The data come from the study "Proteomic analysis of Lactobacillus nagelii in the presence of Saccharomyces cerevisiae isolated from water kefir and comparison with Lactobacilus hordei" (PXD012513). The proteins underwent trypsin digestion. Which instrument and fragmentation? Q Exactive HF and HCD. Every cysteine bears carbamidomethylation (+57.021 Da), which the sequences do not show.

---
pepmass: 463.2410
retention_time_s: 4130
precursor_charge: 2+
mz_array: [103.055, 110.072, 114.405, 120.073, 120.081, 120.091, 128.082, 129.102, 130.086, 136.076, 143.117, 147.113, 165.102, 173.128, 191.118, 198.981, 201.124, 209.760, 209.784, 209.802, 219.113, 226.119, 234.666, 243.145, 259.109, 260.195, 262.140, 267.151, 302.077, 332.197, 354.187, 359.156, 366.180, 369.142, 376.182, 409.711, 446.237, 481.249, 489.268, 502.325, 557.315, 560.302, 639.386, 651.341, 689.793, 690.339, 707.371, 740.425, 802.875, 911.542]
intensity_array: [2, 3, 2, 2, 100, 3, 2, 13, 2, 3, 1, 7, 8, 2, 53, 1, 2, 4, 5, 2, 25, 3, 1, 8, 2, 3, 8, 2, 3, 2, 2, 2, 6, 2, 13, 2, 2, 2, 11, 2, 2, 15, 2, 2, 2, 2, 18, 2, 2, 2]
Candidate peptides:
1. AFFAINKD (confidence 99%)
Modified residues: none
Chemical formula: C44H64N10O12
Monoisotopic mass: 924.4705 Da
Precursor mass error: -3.3 ppm
Matched intensity: 73%
Protein match: ECF transporter S component (BSQ49_00145, A0A3S6QLP2)
Position in protein: 176-183
Taxon: Liquorilactobacillus hordei
Measured neutral mass: 924.467 Da
Order taken from the database: A1-F2, K7-D8
Ions assigned: 120.08 [immonium F] | 191.12 [a2] | 219.11 [b2] | 243.15 [int NK] | 262.14 [y2] | 332.20 [int FAI] | 354.19 [y6^2] | 359.16 [y3-NH3] | 366.18 [b3] | 376.18 [y3] | 446.24 [int FAIN] | 489.27 [y4] | 560.30 [y5] | 690.34 [y6-NH3] | 707.37 [y6]